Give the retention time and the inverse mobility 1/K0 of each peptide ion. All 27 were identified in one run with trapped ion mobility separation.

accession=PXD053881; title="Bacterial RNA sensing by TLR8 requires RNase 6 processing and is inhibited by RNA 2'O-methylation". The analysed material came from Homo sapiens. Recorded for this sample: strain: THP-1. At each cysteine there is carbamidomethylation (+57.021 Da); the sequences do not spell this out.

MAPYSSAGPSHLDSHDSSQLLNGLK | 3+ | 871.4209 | 54.9 min | 0.986
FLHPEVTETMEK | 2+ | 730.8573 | 34.4 min | 1.041
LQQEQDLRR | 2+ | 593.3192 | 7.4 min | 0.911
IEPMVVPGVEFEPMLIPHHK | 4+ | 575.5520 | 79.2 min | 0.824
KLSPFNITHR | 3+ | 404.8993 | 21.9 min | 0.723
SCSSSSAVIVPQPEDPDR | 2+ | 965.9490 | 38.8 min | 1.104
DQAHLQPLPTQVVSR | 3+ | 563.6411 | 43.8 min | 0.792
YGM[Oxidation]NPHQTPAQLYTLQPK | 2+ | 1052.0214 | 39.7 min | 1.222
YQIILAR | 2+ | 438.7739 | 45.5 min | 0.840
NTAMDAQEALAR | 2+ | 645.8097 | 28.6 min | 0.927
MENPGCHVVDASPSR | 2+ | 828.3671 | 18.7 min | 1.021
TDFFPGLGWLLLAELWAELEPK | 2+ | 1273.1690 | 95.6 min | 1.354
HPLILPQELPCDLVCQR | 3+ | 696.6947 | 71.9 min | 0.869
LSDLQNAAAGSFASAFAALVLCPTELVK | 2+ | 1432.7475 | 95.2 min | 1.476
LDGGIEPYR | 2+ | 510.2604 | 26.9 min | 0.853
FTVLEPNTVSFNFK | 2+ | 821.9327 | 78.6 min | 1.072
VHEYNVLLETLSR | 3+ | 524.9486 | 65.9 min | 0.768
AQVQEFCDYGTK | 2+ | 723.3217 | 29.8 min | 0.981
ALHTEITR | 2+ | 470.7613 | 8.1 min | 0.828
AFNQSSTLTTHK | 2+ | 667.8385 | 10.6 min | 0.959
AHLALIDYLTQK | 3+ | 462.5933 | 71.3 min | 0.726
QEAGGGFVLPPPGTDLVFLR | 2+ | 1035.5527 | 87.6 min | 1.175
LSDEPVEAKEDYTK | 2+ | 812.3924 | 19.8 min | 1.082
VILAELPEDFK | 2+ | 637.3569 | 71.8 min | 0.948
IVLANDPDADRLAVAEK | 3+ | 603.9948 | 45.8 min | 0.884
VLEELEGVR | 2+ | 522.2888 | 40.9 min | 0.851
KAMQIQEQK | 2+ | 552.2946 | 6.4 min | 0.869